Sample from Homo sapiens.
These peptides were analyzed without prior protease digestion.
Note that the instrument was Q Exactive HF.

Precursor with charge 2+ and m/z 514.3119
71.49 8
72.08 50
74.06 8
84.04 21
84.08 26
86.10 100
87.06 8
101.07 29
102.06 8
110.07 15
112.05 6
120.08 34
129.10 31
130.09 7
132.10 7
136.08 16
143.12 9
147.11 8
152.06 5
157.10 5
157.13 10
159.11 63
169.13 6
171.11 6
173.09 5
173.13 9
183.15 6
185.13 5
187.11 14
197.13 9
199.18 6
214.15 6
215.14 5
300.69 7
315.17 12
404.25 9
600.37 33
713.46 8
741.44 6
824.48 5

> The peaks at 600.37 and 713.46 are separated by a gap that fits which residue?
The separation is 113.09, consistent with leucine or isoleucine (L/I) at residue mass 113.08.

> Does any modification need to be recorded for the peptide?
Negative.

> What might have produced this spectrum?
SVQLPVGSLK
Est. probability: 99%

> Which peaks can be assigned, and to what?
72.08 (Imm-V), 84.04 (Imm-Q-NH3), 84.08 (Imm-K-NH3), 86.10 (Imm-L/I), 101.07 (Imm-Q), 129.10 (y(1)-H2O), 130.09 (y(1)-NH3), 147.11 (y(1)), 157.10 (internal-VG), 159.11 (a(2)), 169.13 (internal-PV-CO), 187.11 (b(2)), 197.13 (internal-PV), 300.69 (y(6)^2+), 315.17 (b(3)), 404.25 (y(4)), 600.37 (y(6)), 713.46 (y(7)), 824.48 (y(8)-NH3)

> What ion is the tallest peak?
The peak at m/z 86.10 belongs to Imm-L/I, i.e. the immonium ion of leucine or isoleucine.

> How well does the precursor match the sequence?
The calculated value is m/z 514.3109, and the resulting error is +1.8 ppm.

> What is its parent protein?
Myocardin-related transcription factor B (MRTFB, Q9ULH7), residues 727 to 736.